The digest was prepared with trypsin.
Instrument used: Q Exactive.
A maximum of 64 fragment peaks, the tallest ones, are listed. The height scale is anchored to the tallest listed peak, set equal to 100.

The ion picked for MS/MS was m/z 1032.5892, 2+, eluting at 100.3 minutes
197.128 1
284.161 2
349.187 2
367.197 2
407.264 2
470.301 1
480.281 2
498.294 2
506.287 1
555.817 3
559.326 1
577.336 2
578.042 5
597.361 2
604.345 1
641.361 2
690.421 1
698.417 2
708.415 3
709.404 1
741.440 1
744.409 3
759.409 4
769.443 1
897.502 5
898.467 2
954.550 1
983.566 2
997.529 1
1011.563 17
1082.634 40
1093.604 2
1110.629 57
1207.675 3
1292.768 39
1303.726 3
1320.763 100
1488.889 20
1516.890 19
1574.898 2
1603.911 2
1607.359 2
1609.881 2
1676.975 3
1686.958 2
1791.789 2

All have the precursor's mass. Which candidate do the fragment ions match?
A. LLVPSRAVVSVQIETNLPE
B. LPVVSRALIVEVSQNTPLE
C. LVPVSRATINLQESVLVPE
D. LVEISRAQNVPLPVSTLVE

D, LVEISRAQNVPLPVSTLVE. Matched fragment ions of the b and y series: 0 for A, 0 for B, 1 for C and 16 for D.

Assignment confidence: almost certain, 99%
Interpreted peaks:
744.409	y(7)
954.550	y(9)
1609.881	y(15)
698.417	b(6)
769.443	b(7)
897.502	b(8)
1011.563	b(9)
506.287	b(9)²⁺
1110.629	b(10)
555.817	b(10)²⁺
1207.675	b(11)
604.345	b(11)²⁺
1320.763	b(12)
709.404	b(13)²⁺
1516.890	b(14)
1603.911	b(15)
1093.604	b(10)-NH3
1303.726	b(12)-NH3
1686.958	b(16)-H2O
983.566	a(9)
1082.634	a(10)
1292.768	a(12)
1488.889	a(14)
197.128	int VP
284.161	int PVS
407.264	int VPLP
498.294	int PVSTL
597.361	int PVSTLV